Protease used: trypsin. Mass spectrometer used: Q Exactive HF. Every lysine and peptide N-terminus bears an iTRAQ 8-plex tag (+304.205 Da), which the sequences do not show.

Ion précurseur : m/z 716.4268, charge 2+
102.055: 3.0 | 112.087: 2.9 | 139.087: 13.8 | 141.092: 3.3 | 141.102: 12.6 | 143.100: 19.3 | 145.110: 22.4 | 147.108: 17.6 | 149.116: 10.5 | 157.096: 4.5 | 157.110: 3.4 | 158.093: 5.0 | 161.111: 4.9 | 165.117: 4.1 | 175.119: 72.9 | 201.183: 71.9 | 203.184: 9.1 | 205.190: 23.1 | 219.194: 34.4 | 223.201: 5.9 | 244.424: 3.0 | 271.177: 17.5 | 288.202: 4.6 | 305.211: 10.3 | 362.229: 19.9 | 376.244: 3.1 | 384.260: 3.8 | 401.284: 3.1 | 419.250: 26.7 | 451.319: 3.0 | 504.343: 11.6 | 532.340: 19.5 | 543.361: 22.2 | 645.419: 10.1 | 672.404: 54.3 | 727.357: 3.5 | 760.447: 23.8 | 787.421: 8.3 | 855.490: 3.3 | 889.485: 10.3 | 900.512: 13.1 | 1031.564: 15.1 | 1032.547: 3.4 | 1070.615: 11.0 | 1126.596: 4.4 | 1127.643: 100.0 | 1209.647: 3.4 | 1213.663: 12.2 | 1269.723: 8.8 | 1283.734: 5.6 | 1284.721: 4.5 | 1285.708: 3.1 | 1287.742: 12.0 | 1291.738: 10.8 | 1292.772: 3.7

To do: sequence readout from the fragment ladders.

Precursor: m/z 716.4268; charge: 2+; neutral mass: 1430.839 Da.

Take water plus a proton (19.018) as the start and read the y series from the C-terminus:
y1 175.119: +156.101 = R
y2 288.202: +113.083 = L/I
y3 401.284: +113.082 = L/I
y5 543.361: +142.077 = a mass that would fit A + A
y6 672.404: +129.043 = E
y7 787.421: +115.017 = D
y8 900.512: +113.091 = L/I
y10 1070.615: +170.103 = a gap, perhaps A + V, or G + L/I
Going from the last y ion to the whole peptide (MH+): 361.23 = G with the terminal +304.21

We read the b series from the N-terminus, starting from a proton (1.007):
b1 362.229: +361.222 = G with the terminal +304.21
b2 419.250: +57.021 = G
b3 532.340: +113.090 = L/I
b4 645.419: +113.079 = L/I
b5 760.447: +115.028 = D
b6 889.485: +129.038 = E
b8 1031.564: +142.079 = a mass that would fit A + A
Mass difference, last b ion to MH+ minus H2O: 382.27 = a gap, not read here

Result: GGLLDE[gap 142.079]LLR, incomplete where a mass is shown. Mass does not tell L from I, so L stands for either.

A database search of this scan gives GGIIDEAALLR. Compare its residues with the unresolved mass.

142.079 Da is AA, whose residues add up to 142.074.
Whole peptide: calculated 1430.840 Da, measured 1430.839.

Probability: 99%
Labelled peaks: 175.119 y1; 288.202 y2; 401.284 y3; 543.361 y5; 672.404 y6; 787.421 y7; 900.512 y8; 1070.615 y10; 362.229 b1; 419.250 b2; 532.340 b3; 645.419 b4; 760.447 b5; 889.485 b6; 1031.564 b8; 158.093 y1-NH3; 271.177 y2-NH3; 384.260 y3-NH3; 504.343 a3; 102.055 imm. E; 112.087 imm. R-NH3; 305.211 intact tag